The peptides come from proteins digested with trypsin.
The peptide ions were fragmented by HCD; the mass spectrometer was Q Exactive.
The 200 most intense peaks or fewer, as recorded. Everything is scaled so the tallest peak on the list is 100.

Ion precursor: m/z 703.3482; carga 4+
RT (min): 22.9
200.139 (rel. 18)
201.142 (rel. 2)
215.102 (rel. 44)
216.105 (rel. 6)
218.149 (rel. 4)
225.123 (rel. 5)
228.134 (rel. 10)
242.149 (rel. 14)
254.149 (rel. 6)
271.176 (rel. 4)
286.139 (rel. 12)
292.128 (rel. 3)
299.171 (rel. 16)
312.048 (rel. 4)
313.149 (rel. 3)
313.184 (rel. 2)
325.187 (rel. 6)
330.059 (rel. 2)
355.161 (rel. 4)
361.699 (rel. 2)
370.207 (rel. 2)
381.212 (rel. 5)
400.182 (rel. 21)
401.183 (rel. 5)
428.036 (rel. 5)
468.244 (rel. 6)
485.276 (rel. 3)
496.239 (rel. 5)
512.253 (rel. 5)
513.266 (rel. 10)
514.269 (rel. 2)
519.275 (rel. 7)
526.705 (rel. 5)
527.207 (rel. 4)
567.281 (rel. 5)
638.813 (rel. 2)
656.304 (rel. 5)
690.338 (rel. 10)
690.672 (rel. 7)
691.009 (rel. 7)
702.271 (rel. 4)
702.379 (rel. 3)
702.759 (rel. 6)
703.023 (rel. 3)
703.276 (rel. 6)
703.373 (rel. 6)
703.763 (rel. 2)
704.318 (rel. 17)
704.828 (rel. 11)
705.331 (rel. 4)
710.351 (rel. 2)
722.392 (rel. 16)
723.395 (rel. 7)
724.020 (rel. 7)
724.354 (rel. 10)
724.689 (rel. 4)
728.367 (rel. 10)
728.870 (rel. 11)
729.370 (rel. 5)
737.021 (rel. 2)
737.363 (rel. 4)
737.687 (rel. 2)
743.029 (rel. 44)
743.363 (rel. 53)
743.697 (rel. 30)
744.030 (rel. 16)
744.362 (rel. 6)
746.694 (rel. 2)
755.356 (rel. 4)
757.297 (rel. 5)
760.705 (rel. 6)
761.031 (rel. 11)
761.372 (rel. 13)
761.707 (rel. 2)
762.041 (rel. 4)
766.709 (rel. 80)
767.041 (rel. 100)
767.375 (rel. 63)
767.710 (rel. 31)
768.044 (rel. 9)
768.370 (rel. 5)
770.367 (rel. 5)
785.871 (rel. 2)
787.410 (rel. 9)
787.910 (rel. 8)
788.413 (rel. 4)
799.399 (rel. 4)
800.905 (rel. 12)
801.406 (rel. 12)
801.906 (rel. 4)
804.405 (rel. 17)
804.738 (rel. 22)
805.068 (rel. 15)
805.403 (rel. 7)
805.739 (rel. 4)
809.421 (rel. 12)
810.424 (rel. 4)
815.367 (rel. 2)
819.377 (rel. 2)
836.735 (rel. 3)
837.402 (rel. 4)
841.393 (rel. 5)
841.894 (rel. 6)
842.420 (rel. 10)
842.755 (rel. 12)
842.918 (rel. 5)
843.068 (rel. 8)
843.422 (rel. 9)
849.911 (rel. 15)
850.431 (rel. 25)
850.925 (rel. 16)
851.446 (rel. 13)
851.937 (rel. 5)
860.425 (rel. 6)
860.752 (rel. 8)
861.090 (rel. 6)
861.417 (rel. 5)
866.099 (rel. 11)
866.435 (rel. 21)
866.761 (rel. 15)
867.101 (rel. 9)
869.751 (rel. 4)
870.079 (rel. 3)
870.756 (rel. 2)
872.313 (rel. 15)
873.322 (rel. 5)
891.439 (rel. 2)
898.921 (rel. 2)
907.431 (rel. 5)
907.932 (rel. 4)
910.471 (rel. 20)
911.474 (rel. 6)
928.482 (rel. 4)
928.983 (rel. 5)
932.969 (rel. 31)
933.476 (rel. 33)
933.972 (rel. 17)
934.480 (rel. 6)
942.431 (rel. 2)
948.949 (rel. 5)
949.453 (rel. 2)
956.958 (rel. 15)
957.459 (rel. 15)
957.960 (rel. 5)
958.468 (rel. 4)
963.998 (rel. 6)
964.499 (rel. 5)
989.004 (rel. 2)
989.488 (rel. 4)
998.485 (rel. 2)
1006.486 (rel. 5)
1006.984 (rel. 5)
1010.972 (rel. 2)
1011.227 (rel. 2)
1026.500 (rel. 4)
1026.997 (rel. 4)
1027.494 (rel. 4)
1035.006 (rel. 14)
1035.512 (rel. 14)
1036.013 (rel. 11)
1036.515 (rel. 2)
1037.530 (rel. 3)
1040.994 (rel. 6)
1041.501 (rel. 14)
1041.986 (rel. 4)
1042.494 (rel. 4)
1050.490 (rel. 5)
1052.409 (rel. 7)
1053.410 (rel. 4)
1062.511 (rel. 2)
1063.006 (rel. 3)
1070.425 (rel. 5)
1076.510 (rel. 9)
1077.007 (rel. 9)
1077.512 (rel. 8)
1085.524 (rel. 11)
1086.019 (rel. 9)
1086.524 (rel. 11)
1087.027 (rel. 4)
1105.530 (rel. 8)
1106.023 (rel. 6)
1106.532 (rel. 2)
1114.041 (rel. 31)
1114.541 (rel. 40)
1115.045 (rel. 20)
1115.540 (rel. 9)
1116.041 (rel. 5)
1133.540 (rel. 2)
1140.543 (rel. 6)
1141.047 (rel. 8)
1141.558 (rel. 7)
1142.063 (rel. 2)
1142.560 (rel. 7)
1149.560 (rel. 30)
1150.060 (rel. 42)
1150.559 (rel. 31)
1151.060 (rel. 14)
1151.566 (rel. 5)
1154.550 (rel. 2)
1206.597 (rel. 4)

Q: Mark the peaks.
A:
y2	218.149
y9	1037.530
y9++	519.275
y12++	728.367
y13++	785.871
y14++	849.911
y15++	907.431
y16++	956.958
y17++	1006.486
y18++	1035.006
y18+++	690.338
y19++	1085.524
y19+++	724.020
y20++	1114.041
y20+++	743.029
y21++	1149.560
y21+++	766.709
y22+++	804.405
y23+++	842.420
y24+++	866.099
b2	215.102
b3	286.139
b4	400.182
b5	513.266
b9	799.399
y2-H2O	200.139
y14-NH3++	841.393
y15-NH3++	898.921
y18-NH3++	1026.500
y19-H2O++	1076.510
y20-NH3++	1105.530
y21-H2O++	1140.543
b5-NH3	496.239
b6-NH3	567.281
internal-NI	228.134
internal-IAG	242.149
internal-YGA	292.128
internal-ANI	299.171
internal-ANIA	370.207
y2-H2O isotope	201.142
b2 isotope	216.105
b4 isotope	401.183
b5 isotope	514.269
y18+++ isotope	690.672
y18+++ 2nd isotope	691.009
y19+++ isotope	724.354
y19+++ 2nd isotope	724.689
y12++ isotope	728.870
y12++ 2nd isotope	729.370
y20+++ isotope	743.363
y20+++ 2nd isotope	743.697
y20+++ 3rd isotope	744.030
y21+++ isotope	767.041
y21+++ 2nd isotope	767.375
y21+++ 3rd isotope	767.710
y22+++ isotope	804.738
y22+++ 2nd isotope	805.068
y22+++ 3rd isotope	805.403
y14-NH3++ isotope	841.894
y23+++ isotope	842.755
y24+++ isotope	866.435
y15++ isotope	907.932
y16++ isotope	957.459
y16++ 2nd isotope	957.960
y16++ 3rd isotope	958.468
y17++ isotope	1006.984
y18-NH3++ isotope	1026.997
y18-NH3++ 2nd isotope	1027.494
y18++ isotope	1035.512
y18++ 2nd isotope	1036.013
y18++ 3rd isotope	1036.515
y19-H2O++ isotope	1077.007
y19-H2O++ 2nd isotope	1077.512
y19++ isotope	1086.019
y19++ 2nd isotope	1086.524
y19++ 3rd isotope	1087.027
y20-NH3++ isotope	1106.023
y20-NH3++ 2nd isotope	1106.532
y20++ isotope	1114.541
y20++ 2nd isotope	1115.045
y20++ 3rd isotope	1115.540
y21-H2O++ isotope	1141.047
y21-H2O++ 2nd isotope	1141.558
y21-H2O++ 3rd isotope	1142.063
y21++ isotope	1150.060
y21++ 2nd isotope	1150.559
y21++ 3rd isotope	1151.060

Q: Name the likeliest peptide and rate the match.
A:
* DVANIAGTGVVDQDFRDRNELSYGAK, very high

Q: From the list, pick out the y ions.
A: y2, y9, y12, y13, y14, y15, y16, y17, y18, y19, y20, y21, y22, y23 and y24.

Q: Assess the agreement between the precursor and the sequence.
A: The theoretical value, m/z 703.3481, yields a relative error of +0.2 ppm.

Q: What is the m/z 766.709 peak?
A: m/z 766.709: y21+++, the last 21 residues (AGTGVVDQDFRDRNELSYGAK), charge 3+.

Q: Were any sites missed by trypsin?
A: 2, on the C-terminal side of R16 and R18.